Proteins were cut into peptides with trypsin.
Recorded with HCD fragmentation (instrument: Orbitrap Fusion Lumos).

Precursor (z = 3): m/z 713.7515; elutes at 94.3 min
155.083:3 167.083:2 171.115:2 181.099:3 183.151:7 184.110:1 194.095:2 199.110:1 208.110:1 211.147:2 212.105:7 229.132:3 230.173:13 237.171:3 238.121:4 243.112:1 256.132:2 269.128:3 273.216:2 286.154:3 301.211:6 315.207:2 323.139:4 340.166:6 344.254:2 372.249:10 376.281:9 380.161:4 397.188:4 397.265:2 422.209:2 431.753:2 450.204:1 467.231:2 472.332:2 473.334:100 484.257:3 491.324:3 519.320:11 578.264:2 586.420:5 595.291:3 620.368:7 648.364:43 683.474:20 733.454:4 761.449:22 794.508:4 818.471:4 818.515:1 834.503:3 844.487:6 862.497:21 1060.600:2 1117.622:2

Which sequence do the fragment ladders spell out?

The precursor ion at m/z 713.7515 carries charge 3+, so its neutral mass is 2138.233 Da.

The y-ion series, read from the C-terminus, with a start of 19.018 (water plus a proton):
y1 376.281: +357.263 = K(+229.16)
y2 473.334: +97.053 = P
y3 586.420: +113.086 = L/I
y4 683.474: +97.054 = P
Delta (MH+ - last y): 1455.77 = a gap (residues unknown)

b series, N-terminal end first, starting from the mass of a proton (1.007):
b1 301.211: +300.204 = A with the terminal +229.16
b2 372.249: +71.038 = A
b3 519.320: +147.071 = F
b4 648.364: +129.044 = E
b5 761.449: +113.085 = L/I
b6 862.497: +101.048 = T
b8 1060.600: +198.103 = a gap that could be P + T
b9 1117.622: +57.022 = G

Joining the ladders at b 1117.622 and y 683.474: 339.15 = a gap (residues unknown)

From these steps alone: [TMT6plex]-AAFELT[gap 198.103]G[gap 339.15]PLPK[TMT6plex]. Read L as L or I.

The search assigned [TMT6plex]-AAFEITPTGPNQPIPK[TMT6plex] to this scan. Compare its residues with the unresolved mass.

PT accounts for the 198.103 gap (calc. 198.100).
PNQ accounts for the 339.15 gap (calc. 339.154).
The whole peptide comes to 2138.214 Da, against 2138.233 measured.

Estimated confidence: very strong
Explained peaks: 473.334 y2 | 648.364 b4 | 761.449 b5 | 862.497 b6 | 683.474 y4 | 230.173 tag ion | 519.320 b3 | 372.249 b2 | 376.281 y1 | 212.105 PN internal | 183.151 PI-CO internal | 620.368 a4 | 301.211 b1 | 844.487 b6-H2O | 340.166 PNQ internal | 586.420 y3 | 733.454 a5 | 238.121 PTG-H2O internal | 794.508 y5-NH3 | 397.188 GPNQ internal | 595.291 PTGPNQ internal | 269.128 GPN internal | 237.171 y2 2+ | 491.324 a3 | 181.099 TP-H2O internal | 834.503 a6 | 155.083 GP internal | 1060.600 b8 | 273.216 a1 | 344.254 a2 | 467.231 PTGPN internal | 211.147 PI internal | 1117.622 b9 | 171.115 TP-CO internal | 256.132 PTG internal | 243.112 NQ internal | 199.110 TP internal | 184.110 PN-CO internal